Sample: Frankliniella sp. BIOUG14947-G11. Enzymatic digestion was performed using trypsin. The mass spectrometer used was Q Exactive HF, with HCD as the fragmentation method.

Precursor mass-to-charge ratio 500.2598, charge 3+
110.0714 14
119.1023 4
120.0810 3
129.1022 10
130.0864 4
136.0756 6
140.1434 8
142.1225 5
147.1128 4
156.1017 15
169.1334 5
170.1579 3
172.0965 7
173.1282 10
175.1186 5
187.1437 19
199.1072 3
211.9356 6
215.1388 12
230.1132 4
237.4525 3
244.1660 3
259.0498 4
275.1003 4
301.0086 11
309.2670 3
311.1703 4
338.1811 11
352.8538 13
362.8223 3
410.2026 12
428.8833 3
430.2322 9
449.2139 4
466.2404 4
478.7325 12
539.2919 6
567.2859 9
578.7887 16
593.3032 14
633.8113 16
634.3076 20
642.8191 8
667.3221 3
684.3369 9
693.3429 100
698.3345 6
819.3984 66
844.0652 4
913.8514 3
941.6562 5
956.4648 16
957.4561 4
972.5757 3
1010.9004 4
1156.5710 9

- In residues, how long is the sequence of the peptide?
  Length: 12 residues.

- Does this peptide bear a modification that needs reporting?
  The answer is yes: lactylation on K4.

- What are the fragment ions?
  - 175.1186: y1
- 593.3032: y5
- 819.3984: y7
- 410.2026: y7 2+
- 956.4648: y8
- 478.7325: y8 2+
- 1156.5710: y9
- 578.7887: y9 2+
- 642.8191: y10 2+
- 428.8833: y10 3+
- 693.3429: y11 2+
- 215.1388: b2
- 633.8113: y10-H2O 2+
- 634.3076: y10-NH3 2+
- 684.3369: y11-H2O 2+
- 187.1437: a2
- 230.1132: internal-TQ
- 338.1811: internal-K[+72.0211]H
- 430.2322: internal-TQK[+72.0211]
- 466.2404: internal-QK[+72.0211]H
- 567.2859: internal-TQK[+72.0211]H
- 110.0714: imm. H
- 136.0756: imm. Y

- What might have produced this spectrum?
  ITQK[+72.0211]HPEYTGPR
Probability correct: 0.90